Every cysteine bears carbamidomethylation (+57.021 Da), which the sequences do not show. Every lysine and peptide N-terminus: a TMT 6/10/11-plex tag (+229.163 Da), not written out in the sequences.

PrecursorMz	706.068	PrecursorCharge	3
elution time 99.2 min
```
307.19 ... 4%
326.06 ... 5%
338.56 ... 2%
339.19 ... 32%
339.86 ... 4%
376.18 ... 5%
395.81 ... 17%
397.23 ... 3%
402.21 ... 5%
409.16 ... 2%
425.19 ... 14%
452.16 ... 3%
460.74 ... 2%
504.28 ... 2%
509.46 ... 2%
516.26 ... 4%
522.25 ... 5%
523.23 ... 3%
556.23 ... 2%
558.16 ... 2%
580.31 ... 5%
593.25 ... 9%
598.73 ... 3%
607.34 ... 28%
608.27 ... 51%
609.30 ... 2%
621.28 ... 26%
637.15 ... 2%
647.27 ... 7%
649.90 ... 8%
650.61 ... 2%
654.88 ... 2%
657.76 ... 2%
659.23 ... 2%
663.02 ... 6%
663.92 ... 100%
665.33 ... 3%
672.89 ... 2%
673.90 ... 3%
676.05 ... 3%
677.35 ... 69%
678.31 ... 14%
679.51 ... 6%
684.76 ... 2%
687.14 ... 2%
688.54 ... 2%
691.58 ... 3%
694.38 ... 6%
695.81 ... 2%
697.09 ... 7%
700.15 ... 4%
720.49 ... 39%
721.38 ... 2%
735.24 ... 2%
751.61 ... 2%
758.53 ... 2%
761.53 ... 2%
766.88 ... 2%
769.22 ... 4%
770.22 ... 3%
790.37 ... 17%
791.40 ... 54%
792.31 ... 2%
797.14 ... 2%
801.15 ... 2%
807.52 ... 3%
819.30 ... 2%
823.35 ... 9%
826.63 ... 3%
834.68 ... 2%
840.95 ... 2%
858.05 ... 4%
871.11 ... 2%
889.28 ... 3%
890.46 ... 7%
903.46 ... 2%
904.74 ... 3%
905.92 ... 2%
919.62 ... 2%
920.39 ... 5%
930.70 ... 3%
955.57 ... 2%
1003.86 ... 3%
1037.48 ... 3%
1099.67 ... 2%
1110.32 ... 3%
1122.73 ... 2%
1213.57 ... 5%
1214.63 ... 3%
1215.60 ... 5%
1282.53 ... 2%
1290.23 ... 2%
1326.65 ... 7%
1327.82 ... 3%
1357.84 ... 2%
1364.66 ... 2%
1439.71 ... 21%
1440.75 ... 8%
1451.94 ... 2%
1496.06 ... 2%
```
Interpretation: unknown

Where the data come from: The biological source of the sample is Homo sapiens. The protein sample was treated with trypsin for digestion. Measured on Orbitrap Fusion (CID). The fragment scans are low resolution (about ±0.5 m/z).